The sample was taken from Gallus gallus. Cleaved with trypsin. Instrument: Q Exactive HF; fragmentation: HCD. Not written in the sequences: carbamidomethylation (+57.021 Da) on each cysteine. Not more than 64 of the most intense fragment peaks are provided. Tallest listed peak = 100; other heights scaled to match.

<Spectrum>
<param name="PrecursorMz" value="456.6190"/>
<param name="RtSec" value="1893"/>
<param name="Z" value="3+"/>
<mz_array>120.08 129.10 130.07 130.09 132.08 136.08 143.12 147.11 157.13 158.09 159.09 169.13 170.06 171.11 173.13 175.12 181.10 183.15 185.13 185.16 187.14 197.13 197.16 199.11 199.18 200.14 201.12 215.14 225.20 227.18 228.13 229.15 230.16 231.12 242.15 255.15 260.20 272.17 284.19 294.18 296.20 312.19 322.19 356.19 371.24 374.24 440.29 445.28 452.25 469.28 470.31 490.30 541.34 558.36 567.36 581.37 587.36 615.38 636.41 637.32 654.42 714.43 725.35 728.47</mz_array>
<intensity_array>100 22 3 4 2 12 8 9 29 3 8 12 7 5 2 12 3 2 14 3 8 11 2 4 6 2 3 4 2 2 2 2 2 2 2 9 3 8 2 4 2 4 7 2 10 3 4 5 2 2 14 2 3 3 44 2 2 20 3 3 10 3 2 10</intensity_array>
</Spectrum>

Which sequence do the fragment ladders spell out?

With a charge of 3+, the precursor at m/z 456.6190 amounts to 1366.835 Da as a neutral molecule.

The y series goes from the C-terminus, and its starting value is water plus a proton (19.018):
y1 175.12: +156.10 = R
y2 272.17: +97.05 = P
y3 371.24: +99.07 = V
y4 470.31: +99.07 = V
y5 567.36: +97.05 = P
y6 714.43: +147.07 = F
From the final y ion to the whole peptide (MH+): 653.41 = a gap that this step does not resolve

b fragments, read from the N-terminus, starting with one proton (1.007):
b2 215.14: +214.13 = a gap consistent with L/I + T
b4 440.29: +225.15 = a gap consistent with K + P
b5 541.34: +101.05 = T
b6 654.42: +113.08 = L/I

Reading, N- to C-terminus: {214.13}{225.15}TLFPVVPR (unresolved stretches are given as masses). Each L may be isoleucine.

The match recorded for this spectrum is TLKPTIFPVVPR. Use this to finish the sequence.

214.13 Da is TL, whose residues add up to 214.132.
225.15 Da is KP, whose residues add up to 225.148.
The peptide's calculated mass is 1366.834 Da.

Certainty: almost certain
Identified fragments: 175.12 y1, 272.17 y2, 371.24 y3, 470.31 y4, 567.36 y5, 714.43 y6, 215.14 b2, 440.29 b4, 541.34 b5, 654.42 b6, 158.09 y1-NH3, 255.15 y2-NH3, 197.13 b2-H2O, 636.41 b6-H2O, 490.30 b9-H2O^2+, 187.14 a2, 171.11 internal PT-CO, 181.10 internal PT-H2O, 199.11 internal PT, 294.18 internal PTI-H2O, 296.20 internal PVV, 312.19 internal PTI, 120.08 imm(F)